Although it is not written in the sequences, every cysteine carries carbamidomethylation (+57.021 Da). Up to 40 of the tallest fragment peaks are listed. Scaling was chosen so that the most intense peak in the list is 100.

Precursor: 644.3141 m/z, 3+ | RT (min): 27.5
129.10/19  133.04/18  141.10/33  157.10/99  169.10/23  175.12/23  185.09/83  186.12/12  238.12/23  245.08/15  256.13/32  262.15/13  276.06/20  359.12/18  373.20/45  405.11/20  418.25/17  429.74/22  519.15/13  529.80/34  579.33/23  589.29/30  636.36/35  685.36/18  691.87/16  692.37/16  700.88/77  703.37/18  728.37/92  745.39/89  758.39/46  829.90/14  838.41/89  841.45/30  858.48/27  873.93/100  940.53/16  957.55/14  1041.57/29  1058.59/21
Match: SPACDENVTVIPTERSR, 99%
Modified residues: only the fixed ones | Chemical formula: C78H131N25O30S | Precursor error: -0.5 ppm | Cleavages seen: 13 of 16 | Measured neutral mass: 1929.920 Da
Marked peaks: 175.12 y1+ +R; 262.15 y2+ +S; 418.25 y3+ +R; 745.39 y6+ +PTE; 373.20 y6++; 858.48 y7+ +I; 429.74 y7++; 957.55 y8+ +V; 1058.59 y9+ +T; 529.80 y9++; 579.33 y10++ +V; 636.36 y11++ +N; 700.88 y12++ +E; 758.39 y13++ +D; 838.41 y14++ +C; 873.93 y15++ +A; 185.09 b2+ +SP; 256.13 b3+ +A; 728.37 y6-NH3+; 841.45 y7-NH3+; 940.53 y8-NH3+; 1041.57 y9-NH3+; 691.87 y12-H2O++; 692.37 y12-NH3++; 829.90 y14-NH3++; 238.12 b3-H2O+; 157.10 a2+; 141.10 PA-CO internal; 169.10 PA internal; 245.08 DE internal; 276.06 CD internal; 359.12 DEN internal; 405.11 CDE internal; 519.15 CDEN internal; 133.04 imm(C(cam))

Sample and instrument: Recorded for this sample: run type: standard. Method used for fragmentation: HCD. These are synthetic peptides, not a digest.